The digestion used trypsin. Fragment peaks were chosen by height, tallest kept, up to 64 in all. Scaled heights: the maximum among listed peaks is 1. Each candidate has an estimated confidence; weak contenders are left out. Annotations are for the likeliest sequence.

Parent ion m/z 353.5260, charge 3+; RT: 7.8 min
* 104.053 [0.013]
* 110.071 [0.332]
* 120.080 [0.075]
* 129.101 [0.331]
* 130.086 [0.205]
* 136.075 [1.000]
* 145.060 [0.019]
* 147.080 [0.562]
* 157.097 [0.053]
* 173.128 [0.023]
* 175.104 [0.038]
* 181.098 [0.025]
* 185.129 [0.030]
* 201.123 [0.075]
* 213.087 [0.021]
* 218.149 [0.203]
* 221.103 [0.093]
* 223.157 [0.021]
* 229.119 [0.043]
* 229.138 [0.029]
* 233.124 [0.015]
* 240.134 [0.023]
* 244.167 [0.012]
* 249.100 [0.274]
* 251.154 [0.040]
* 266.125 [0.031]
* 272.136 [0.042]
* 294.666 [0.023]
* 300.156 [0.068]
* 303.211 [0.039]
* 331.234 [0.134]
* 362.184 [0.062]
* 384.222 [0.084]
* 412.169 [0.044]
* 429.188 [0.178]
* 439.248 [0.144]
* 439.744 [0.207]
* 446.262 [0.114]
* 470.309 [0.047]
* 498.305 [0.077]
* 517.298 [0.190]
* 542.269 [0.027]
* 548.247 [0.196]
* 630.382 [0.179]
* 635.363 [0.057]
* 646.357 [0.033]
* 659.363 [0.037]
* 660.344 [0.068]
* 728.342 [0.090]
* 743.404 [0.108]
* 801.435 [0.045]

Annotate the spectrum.
110.07 is imm H, 129.10 is y(1)-H2O, 130.09 is y(1)-NH3, 136.08 is imm Y, 185.13 is int LA, 201.12 is y(2)-NH3, 218.15 is y(2), 229.12 is int DL, 266.13 is int QH, 300.16 is int LAD, 331.23 is y(3), 384.22 is y(7) 2+, 412.17 is b(3)-NH3, 429.19 is b(3), 439.25 is y(8)-H2O 2+, 439.74 is y(8)-NH3 2+, 446.26 is y(4), 517.30 is y(5), 542.27 is b(4), 630.38 is y(6), 728.34 is b(6)

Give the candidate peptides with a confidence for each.
YQHLADLAK
P(correct): 99%
Other candidates: none found

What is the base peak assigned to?
The m/z 136.075 peak is imm Y, meaning the immonium ion of tyrosine.